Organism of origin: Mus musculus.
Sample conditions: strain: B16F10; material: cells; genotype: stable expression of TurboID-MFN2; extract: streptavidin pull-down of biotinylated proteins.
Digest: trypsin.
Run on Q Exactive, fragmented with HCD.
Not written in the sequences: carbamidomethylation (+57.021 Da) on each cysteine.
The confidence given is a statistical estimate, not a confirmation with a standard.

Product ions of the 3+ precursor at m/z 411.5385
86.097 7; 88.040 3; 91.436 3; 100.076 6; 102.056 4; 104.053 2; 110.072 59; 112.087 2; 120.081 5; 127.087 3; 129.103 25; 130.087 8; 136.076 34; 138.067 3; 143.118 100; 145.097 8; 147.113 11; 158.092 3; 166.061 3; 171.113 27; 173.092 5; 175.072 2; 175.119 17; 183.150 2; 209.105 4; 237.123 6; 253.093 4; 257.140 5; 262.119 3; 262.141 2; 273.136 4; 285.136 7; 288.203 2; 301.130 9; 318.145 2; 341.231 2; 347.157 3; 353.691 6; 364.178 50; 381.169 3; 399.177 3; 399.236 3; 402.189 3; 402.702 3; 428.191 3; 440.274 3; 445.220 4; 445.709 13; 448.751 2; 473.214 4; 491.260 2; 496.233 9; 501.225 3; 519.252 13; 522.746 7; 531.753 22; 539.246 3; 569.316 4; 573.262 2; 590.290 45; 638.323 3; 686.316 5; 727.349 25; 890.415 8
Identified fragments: y1 +R = 175.119, y4 +NTE = 519.252, y5 +A = 590.290, y6 +H = 727.349, y6 2+ = 364.178, y7 +Y = 890.415, y7 2+ = 445.709, y8 2+ +T = 496.233, y9 2+ +A = 531.753, b2 +AV = 171.113, y1-NH3 = 158.092, y5-NH3 = 573.262, y9-H2O 2+ = 522.746, a2 = 143.118, internal AT-CO = 145.097, internal AT = 173.092, internal HA = 209.105, internal YH-CO = 273.136, internal YH = 301.130, internal ATYH = 473.214, imm(E) = 102.056, imm(H) = 110.072, imm(R-NH3) = 112.087, imm(Y) = 136.076
Proposed peptide: AVATYHANTER (very strong, 99%)
Molecular formula: C52H81N17O18; Monoisotopic mass: 1231.5945 Da; Mass error: -0.7 ppm; Intensity explained: 73%; Bond coverage: 7 of 10; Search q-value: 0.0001; From protein: SWI/SNF-related matrix-associated actin-dependent regulator of chromatin subfamily A member 4 (Smarca4, Q3TKT4); Residues: 503-513; Observed mass: 1231.594 Da